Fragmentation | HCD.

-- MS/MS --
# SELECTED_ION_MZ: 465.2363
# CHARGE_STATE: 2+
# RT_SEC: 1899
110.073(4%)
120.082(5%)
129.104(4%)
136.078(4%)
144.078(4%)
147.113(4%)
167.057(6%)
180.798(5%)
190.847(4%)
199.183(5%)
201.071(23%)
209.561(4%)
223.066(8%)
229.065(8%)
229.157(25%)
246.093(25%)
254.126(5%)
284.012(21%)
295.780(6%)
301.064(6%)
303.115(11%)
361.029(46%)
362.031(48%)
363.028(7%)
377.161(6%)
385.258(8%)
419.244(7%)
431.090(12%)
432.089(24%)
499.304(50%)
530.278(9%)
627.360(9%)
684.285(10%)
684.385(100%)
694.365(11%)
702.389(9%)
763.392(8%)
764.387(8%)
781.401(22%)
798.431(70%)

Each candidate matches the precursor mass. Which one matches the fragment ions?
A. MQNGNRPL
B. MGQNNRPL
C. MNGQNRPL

(C)

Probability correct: 0.99
Matched peaks:
ion	m/z
b2-NH3	229.07
y2	229.16
b2	246.09
b3	303.12
y3	385.26
y4	499.30
y5	627.36
y6	684.39
y7-NH3	781.40
y7	798.43